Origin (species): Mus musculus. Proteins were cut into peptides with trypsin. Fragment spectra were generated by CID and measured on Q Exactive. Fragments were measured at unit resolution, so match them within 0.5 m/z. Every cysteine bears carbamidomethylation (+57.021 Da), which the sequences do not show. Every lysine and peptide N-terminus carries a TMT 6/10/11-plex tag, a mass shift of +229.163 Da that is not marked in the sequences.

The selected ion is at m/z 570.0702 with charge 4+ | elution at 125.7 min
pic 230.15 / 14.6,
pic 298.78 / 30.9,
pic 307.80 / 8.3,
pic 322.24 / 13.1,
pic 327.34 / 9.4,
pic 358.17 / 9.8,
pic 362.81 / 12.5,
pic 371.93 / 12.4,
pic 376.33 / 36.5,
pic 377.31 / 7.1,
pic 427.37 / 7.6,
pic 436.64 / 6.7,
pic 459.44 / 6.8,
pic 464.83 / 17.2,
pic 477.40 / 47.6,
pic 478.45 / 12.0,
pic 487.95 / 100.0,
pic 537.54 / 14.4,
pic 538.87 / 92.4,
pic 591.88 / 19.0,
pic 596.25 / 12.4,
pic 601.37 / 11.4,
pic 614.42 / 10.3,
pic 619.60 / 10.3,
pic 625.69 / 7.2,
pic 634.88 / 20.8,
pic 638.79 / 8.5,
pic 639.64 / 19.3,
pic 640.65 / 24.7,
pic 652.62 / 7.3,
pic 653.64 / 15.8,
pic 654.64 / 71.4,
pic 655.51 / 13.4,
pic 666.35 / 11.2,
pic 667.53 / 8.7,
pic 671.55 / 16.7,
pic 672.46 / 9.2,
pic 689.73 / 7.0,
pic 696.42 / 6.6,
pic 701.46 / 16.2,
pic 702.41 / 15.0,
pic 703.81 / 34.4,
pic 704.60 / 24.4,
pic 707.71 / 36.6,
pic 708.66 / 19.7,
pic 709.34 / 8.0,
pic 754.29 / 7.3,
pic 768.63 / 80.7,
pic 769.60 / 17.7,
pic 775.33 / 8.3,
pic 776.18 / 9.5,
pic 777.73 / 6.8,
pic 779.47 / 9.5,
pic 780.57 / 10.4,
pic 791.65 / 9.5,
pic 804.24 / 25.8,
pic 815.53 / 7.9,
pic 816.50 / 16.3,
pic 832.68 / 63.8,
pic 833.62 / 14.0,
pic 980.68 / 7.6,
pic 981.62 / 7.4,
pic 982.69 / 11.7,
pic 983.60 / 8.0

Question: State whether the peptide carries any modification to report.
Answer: No modifications to list.

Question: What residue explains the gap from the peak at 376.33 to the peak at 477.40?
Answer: Subtraction gives 101.07, which matches the residue mass of threonine (T) (101.05).

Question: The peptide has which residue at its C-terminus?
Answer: K (lysine).

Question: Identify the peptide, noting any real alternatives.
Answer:
  QKGSDFWVEAGHTK (secure, 99%)

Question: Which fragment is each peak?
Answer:
y3(2+) 307.80
b1 or b2(2+) 358.17
y5(2+) 371.93
y1 376.33
y1 isotope 377.31
y6(2+) 436.64
y2-18 459.44
y2 477.40
y2 isotope 478.45
b5(2+) 487.95
y3 614.42
y9(2+) 652.62
b7(2+) 654.64
y4 671.55
y4 isotope 672.46
b8(2+) 703.81
b9(2+) 768.63
b10(2+) 804.24
b11(2+) 832.68

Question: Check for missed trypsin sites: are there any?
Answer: 1, namely after K2.

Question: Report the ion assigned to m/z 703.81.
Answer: The ion at m/z 703.81 is b8(2+), corresponding to the first 8 residues (QKGSDFWV), charge 2+.